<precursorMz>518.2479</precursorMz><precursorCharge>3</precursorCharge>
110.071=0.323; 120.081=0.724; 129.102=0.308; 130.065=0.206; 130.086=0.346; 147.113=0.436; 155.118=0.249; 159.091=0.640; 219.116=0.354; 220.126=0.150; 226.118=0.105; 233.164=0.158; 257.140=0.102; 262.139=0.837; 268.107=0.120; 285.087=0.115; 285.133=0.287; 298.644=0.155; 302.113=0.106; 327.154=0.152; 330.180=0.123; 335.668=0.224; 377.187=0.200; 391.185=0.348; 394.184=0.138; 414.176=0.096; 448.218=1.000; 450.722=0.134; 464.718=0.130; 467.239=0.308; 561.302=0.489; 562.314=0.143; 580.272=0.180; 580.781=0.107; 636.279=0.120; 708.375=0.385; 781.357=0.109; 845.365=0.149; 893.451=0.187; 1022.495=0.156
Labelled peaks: 110.071 is imm(H), 120.081 is imm(F), 129.102 is y1-H2O, 130.086 is y1-NH3, 147.113 is y1, 159.091 is imm(W), 219.116 is a2, 257.140 is internal FH-CO, 262.139 is y2, 285.133 is internal FH, 302.113 is internal WD, 330.180 is b3-CH4SO, 414.176 is b7-H2O²⁺, 448.218 is y3, 467.239 is b4-CH4SO, 561.302 is y4, 708.375 is y5, 781.357 is b7-CH4SO, 845.365 is b7, 893.451 is y7, 1022.495 is y8
Top candidate: M(ox)VFHEGQFLWDK
Assignment confidence: 99%
PTMs: oxidation on M1
Elemental formula: C73H101N17O19S
Monoisotopic mass: 1551.7180 Da
Matched intensity: 70%
Cleavages seen: 7 of 11
Protein match: Larval serum protein 1 alpha chain (Lsp1alpha, P11995)
Residues: 572-583
Measured neutral mass: 1551.722 Da

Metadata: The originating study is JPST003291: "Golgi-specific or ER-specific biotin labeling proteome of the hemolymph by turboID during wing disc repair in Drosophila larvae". The sample derives from Drosophila melanogaster. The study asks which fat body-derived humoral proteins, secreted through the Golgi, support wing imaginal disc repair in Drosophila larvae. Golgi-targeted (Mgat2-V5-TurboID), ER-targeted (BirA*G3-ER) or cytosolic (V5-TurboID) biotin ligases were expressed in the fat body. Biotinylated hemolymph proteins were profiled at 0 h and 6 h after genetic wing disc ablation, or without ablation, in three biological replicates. The sample: material: larval hemolymph; genotype: fat body Mgat2-V5-TurboID (Golgi-targeted); treatment: wing disc ablation. Protein cleavage by trypsin. Instrument: Q Exactive (fragmentation by HCD).